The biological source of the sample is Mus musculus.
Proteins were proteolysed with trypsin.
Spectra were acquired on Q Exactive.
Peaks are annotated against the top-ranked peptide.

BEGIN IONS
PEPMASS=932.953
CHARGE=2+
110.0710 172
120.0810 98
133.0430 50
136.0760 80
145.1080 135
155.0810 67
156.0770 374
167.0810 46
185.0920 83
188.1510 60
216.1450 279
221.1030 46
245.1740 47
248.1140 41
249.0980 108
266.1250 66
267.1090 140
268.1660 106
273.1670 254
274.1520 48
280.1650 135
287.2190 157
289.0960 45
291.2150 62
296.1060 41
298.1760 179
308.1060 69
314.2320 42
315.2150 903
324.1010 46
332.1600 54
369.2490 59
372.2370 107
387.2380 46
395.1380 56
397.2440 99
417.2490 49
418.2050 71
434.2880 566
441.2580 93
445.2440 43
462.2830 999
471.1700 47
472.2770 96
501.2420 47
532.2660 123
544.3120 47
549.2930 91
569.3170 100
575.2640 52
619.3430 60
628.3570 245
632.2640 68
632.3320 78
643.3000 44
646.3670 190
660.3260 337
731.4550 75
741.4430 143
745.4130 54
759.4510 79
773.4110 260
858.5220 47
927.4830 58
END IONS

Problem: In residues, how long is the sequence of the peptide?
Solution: A total of 14 residues.

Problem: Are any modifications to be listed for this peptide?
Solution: Yes, the peptide bears an iTRAQ 4-plex tag on the N-terminus, carbamidomethylation on C3 and carbamidomethylation on C10.

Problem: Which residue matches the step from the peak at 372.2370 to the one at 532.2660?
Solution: That is a gap of 160.0290, so it matches cysteine (C) with carbamidomethylation (residue mass 160.0306).

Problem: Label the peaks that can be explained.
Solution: y1 156.0770; b1 273.1670; b2 372.2370; b3 532.2660; b4 660.3260; b5 773.4110; b7 927.4830; y2-H2O 266.1250; y2-NH3 267.1090; b4-NH3 643.3000; a1 245.1740; a4 632.3320; a5 745.4130; internal-LPG 268.1660; internal-C[Carbamidomethyl]YA 395.1380; internal-FC[Carbamidomethyl]Y 471.1700; internal-PGLFC[Carbamidomethyl] 575.2640; Imm-H 110.0710; Imm-F 120.0810; Imm-C(cam) 133.0430; Imm-Y 136.0760; tag ion 145.1080

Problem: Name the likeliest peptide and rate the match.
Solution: [iTRAQ4plex]-QVC[Carbamidomethyl]QLPGLFC[Carbamidomethyl]YAQH, probability 0.99

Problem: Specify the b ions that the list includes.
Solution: b1, b2, b3, b4, b5 and b7.

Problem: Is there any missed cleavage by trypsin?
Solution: The peptide contains none.

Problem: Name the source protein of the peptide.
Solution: Mitochondrial carrier homolog 2 (Mtch2, Q791V5), residues 47 to 60.

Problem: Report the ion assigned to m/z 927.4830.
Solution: m/z 927.4830 is labelled b7, which refers to the first 7 residues (QVCQLPG), charge 1+.